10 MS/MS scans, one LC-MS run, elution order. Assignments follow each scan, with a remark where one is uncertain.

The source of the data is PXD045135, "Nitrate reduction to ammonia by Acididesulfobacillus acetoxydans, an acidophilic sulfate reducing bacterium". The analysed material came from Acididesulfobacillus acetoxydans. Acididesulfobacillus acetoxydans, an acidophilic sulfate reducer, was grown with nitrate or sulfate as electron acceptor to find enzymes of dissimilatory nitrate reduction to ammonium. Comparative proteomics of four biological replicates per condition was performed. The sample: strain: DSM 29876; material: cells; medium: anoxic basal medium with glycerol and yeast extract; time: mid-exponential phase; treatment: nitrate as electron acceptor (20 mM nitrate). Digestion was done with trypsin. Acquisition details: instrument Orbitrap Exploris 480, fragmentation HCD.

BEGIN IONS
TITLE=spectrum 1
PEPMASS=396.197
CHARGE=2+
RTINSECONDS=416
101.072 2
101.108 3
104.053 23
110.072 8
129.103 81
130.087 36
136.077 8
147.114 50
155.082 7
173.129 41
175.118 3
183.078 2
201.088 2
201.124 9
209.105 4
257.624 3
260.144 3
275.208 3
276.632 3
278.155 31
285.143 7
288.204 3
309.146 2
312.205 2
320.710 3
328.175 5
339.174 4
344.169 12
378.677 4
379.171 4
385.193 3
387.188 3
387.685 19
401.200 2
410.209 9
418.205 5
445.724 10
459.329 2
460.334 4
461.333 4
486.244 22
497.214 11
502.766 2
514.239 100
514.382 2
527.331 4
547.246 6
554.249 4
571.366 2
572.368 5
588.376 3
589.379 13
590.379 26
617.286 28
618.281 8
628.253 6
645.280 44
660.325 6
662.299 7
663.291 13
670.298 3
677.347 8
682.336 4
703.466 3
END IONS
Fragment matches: 147.114 -> y1 +K; 278.155 -> y2 +M; 677.347 -> y6; 339.174 -> y6++; 328.175 -> b3 +NGR; 385.193 -> b4 +G; 514.239 -> b5 +E; 257.624 -> b5++; 645.280 -> b6 +M; 129.103 -> y1-H2O; 130.087 -> y1-NH3; 260.144 -> y2-H2O; 497.214 -> b5-NH3; 628.253 -> b6-NH3; 486.244 -> a5; 617.286 -> a6; 387.188 -> parent-H2O++; 387.685 -> parent-NH3++; 101.108 -> imm(K); 104.053 -> imm(M)
Shortlist: {"NGRGEMK": 0.95}
PTMs: none; Calculated mass: 790.3756 Da; Share of listed intensity explained: 64%; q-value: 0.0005

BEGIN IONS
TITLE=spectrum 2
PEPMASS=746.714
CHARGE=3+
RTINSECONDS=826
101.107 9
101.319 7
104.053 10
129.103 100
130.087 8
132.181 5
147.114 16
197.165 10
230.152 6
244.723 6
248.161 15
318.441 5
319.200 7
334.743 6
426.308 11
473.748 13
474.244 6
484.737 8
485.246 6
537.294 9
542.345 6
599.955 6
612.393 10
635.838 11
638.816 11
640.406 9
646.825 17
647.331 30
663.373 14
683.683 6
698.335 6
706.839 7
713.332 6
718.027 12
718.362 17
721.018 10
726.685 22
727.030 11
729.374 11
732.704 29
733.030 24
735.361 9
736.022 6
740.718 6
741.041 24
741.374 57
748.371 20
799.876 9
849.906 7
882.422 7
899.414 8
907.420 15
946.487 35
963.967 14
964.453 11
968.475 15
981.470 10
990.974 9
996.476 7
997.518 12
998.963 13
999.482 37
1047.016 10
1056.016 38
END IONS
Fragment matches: 147.114 -> y1 +K; 248.161 -> y2 +T; 319.200 -> y3 +A; 663.373 -> y7; 946.487 -> y10 +PGE; 473.748 -> y10++; 638.816 -> y13++ +KSD; 799.876 -> y16++ +AD[Cation:Na]N; 998.963 -> y20++; 426.308 -> b4; 640.406 -> b6 +DV; 646.825 -> b12++; 129.103 -> y1-H2O; 130.087 -> y1-NH3; 230.152 -> y2-H2O; 1047.016 -> y21-NH3++; 537.294 -> b10-NH3++; 101.107 -> a1; 740.718 -> parent-H2O+++; 741.041 -> parent-NH3+++; 741.374 -> parent-NH3+++ iso1
Shortlist: {"KLALDVADNKSDPGEATTAATK + a sodium ion in place of a proton (+21.982 Da) (site open)": 0.40, "another sequence or form": 0.60}

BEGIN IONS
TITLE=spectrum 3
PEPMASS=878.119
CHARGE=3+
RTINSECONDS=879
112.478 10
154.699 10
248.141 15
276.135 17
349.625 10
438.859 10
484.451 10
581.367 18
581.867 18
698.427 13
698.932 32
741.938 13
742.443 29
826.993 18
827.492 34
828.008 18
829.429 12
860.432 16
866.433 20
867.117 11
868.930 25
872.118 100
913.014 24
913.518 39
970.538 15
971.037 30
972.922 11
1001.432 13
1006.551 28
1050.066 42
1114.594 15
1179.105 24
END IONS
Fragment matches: -
Shortlist: unknown

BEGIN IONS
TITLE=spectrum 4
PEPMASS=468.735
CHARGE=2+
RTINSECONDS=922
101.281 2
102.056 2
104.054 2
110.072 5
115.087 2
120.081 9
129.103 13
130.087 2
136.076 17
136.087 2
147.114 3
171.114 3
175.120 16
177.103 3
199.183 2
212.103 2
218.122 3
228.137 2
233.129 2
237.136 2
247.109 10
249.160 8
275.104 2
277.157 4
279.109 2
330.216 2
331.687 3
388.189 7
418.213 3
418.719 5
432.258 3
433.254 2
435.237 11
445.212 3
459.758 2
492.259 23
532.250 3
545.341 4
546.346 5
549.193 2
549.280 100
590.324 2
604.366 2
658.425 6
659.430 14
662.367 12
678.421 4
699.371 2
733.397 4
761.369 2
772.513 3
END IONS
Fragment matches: 175.120 -> y1 +R; 435.237 -> y3 +PY; 492.259 -> y4 +G; 549.280 -> y5 +G; 662.367 -> y6 +L; 331.687 -> y6++; 275.104 -> b2 +[Glu->pyro-Glu]-EY; 388.189 -> b3 +L; 445.212 -> b4 +G; 418.213 -> y3-NH3; 532.250 -> y5-NH3; 247.109 -> a2; 171.114 -> LG internal; 212.103 -> GGP internal; 228.137 -> LGG internal; 249.160 -> YL-CO internal; 277.157 -> YL internal; 102.056 -> imm(E); 136.076 -> imm(Y)
Shortlist: {"[Glu->pyro-Glu]-EYLGGPYR": 0.75, "another sequence or form": 0.25}

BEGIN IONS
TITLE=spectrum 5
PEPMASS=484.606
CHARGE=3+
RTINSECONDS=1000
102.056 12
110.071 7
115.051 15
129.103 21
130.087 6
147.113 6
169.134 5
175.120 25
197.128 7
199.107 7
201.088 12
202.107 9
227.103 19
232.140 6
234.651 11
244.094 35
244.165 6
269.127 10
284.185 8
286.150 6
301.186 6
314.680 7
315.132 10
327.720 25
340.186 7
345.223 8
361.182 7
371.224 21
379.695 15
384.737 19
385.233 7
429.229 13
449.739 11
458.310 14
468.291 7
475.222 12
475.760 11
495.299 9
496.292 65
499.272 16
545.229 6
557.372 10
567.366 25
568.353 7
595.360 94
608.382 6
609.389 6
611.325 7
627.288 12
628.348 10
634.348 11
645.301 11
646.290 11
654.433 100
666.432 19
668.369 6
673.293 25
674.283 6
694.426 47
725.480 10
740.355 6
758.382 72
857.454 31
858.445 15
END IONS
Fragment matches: 175.120 -> y1 +R; 361.182 -> y3 +GE; 475.222 -> y4 +N; 645.301 -> y6 +T[Dehydrated]S; 758.382 -> y7 +L; 379.695 -> y7++; 857.454 -> y8 +V; 429.229 -> y8++; 286.150 -> b2 +ER; 496.292 -> b4 +PL; 595.360 -> b5 +V; 694.426 -> b6 +V; 545.229 -> y5-NH3; 627.288 -> y6-H2O; 269.127 -> b2-NH3; 102.056 -> a1; 567.366 -> a5; 666.432 -> a6; 169.134 -> LT[Dehydrated]-CO internal; 197.128 -> LT[Dehydrated] internal
Shortlist: {"ERPLVVLT[Dehydrated]SNGER": 0.80, "ERPLVVLTS[Dehydrated]NGER": 0.10}
The site of the modification is ambiguous.

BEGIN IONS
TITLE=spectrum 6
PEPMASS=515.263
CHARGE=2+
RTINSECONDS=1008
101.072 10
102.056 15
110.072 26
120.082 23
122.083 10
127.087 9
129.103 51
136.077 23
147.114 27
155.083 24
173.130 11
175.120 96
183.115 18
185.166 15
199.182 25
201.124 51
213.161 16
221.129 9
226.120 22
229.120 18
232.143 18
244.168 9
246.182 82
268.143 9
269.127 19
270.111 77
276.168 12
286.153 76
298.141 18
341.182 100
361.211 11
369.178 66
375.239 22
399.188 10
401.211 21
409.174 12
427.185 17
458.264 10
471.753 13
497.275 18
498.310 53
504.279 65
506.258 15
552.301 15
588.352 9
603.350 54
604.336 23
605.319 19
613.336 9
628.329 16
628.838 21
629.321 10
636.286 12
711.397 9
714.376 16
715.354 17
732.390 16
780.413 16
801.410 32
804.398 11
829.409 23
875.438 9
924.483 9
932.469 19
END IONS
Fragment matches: 175.120 -> y1 +R; 276.168 -> y2 +T; 375.239 -> y3 +V; 504.279 -> y4 +E; 603.350 -> y5 +V; 732.390 -> y6 +E; 801.410 -> y7 +S[Dehydrated]; 401.211 -> y7++; 229.120 -> b2 +DL; 298.141 -> b3 +S[Dehydrated]; 427.185 -> b4 +E; 714.376 -> y6-H2O; 409.174 -> b4-H2O; 201.124 -> a2; 399.188 -> a4; 506.258 -> parent-H2O++; 102.056 -> imm(E)
Shortlist: {"DLS[Dehydrated]EVEVTR": 0.60, "DLSE[Dehydrated]VEVTR": 0.30}
The site of the modification is ambiguous.

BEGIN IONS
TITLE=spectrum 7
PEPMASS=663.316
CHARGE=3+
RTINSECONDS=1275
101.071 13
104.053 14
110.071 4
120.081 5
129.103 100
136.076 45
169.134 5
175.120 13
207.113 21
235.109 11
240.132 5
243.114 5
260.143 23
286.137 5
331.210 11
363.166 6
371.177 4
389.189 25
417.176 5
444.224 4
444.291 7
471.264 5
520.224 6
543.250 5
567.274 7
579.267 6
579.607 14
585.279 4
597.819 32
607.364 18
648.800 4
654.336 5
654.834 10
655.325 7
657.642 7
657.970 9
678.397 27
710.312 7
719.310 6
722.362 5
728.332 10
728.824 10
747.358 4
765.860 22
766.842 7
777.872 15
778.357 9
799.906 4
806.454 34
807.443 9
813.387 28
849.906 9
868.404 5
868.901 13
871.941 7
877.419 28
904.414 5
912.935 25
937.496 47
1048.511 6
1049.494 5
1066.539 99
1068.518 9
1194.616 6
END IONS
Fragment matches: 728.332 -> y15++; 777.872 -> y16++ +V; 813.387 -> y17++ +A; 877.419 -> y18++ +Q; 585.279 -> y18+++; 912.935 -> y19++ +A; 235.109 -> b2 +YA; 363.166 -> b3 +Q; 868.404 -> y18-H2O++; 868.901 -> y18-NH3++; 904.414 -> y19-NH3++; 417.176 -> b4-NH3; 207.113 -> a2; 657.642 -> parent-NH3+++; 101.071 -> imm(Q); 120.081 -> imm(F); 136.076 -> imm(Y)
Shortlist: {"YAQAVQSAAQGAAFKPVGEG plus a calcium ion in place of two protons (+37.947 Da), site not determined": 0.40, "another sequence or form": 0.60}

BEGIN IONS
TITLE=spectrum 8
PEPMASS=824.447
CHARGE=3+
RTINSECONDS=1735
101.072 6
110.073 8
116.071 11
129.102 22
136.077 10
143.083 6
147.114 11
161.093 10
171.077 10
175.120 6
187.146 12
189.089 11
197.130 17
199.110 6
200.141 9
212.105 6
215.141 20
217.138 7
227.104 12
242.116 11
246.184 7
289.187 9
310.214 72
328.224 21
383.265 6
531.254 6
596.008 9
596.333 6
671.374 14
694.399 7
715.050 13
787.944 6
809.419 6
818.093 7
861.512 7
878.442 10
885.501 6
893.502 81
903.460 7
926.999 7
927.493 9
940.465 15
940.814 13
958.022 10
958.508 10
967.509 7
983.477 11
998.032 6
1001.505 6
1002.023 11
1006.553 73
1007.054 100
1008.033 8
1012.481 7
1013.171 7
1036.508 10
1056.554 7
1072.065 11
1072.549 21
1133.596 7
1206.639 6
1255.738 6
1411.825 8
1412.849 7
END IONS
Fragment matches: 147.114 -> y1 +K; 289.187 -> y3 +AA; 1255.738 -> y12; 1411.825 -> y14 +GV; 787.944 -> y15++ +Y; 893.502 -> y17++ +PN; 958.022 -> y18++ +E; 1006.553 -> y19++ +P; 1072.065 -> y20++ +M; 715.050 -> y20+++; 215.141 -> b2 +IT; 328.224 -> b3 +L; 129.102 -> y1-H2O; 200.141 -> y2-H2O; 197.130 -> b2-H2O; 310.214 -> b3-H2O; 878.442 -> b8-H2O; 998.032 -> b18-NH3++; 187.146 -> a2; 143.083 -> AA internal; 212.105 -> PN internal; 227.104 -> PE internal; 531.254 -> PNYGV internal; 101.072 -> imm(Q); 136.077 -> imm(Y); 1007.054 -> y19++ iso1
Shortlist: {"ITLMPEPNYGVLQQKEVAAVAAK via the M+1 peak": 0.70, "another sequence or form": 0.30}

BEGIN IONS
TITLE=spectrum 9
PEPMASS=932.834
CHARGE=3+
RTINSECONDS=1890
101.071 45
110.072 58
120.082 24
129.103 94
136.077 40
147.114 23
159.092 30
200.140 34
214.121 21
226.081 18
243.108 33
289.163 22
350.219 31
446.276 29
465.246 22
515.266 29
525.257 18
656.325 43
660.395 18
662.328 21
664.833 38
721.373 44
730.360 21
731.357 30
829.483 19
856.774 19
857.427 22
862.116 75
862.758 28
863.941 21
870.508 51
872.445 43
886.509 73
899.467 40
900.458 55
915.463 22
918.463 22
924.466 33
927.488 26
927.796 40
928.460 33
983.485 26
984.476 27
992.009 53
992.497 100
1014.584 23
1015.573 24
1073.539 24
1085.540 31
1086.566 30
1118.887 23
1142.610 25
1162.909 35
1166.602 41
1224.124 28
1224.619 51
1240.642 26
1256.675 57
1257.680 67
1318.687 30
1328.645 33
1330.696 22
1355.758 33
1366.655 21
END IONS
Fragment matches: 147.114 -> y1 +K; 446.276 -> y4 +NGK; 829.483 -> y8; 886.509 -> y9 +G; 1014.584 -> y10 +Q; 1142.610 -> y11 +Q; 1256.675 -> y12 +N; 1355.758 -> y13 +V; 1166.602 -> y21++; 1224.124 -> y22++ +D; 350.219 -> b3 +LVH; 465.246 -> b4 +D; 899.467 -> b8; 1085.540 -> b9 +W; 1328.645 -> b11 +QN[Deamidated]; 721.373 -> b12++ +L; 984.476 -> b17++; 129.103 -> y1-H2O; 1224.619 -> b22-NH3++; 243.108 -> QGG internal; 101.071 -> imm(Q); 110.072 -> imm(H); 136.077 -> imm(Y); 159.092 -> imm(W); 1257.680 -> y12 iso1
Shortlist: {"LVHDGYTLWQN[Deamidated]LVNQQGGLNVNGKK": 0.50, "LVHDGYTLWQ[Deamidated]NLVNQQGGLNVNGKK": 0.25, "LVHDGYTLWQNLVNQQGGLNVNGKK via the M+1 peak": 0.10}

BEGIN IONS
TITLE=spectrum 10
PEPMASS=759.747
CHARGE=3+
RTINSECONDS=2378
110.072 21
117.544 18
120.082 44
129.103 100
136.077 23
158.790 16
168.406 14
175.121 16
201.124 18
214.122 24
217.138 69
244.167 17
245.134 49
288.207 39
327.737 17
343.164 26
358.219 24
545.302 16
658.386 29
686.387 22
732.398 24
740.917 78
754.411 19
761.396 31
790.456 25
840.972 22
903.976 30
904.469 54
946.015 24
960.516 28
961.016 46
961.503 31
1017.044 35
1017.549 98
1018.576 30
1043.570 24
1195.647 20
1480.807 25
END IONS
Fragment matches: 175.121 -> y1 +R; 288.207 -> y2 +L; 545.302 -> y5 +GEA; 658.386 -> y6 +I; 903.976 -> y16++; 960.516 -> y17++ +I; 1017.044 -> y18++ +I; 245.134 -> b2 +MI; 358.219 -> b3 +I; 217.138 -> a2; 120.082 -> imm(F); 961.016 -> y17++ iso1
Shortlist: {"MIIIGERIN[Deamidated]GMFKDIGEALR": 0.35, "MIIIGER[Deamidated]INGMFKDIGEALR": 0.05, "another sequence or form": 0.60}
The site of the modification is ambiguous.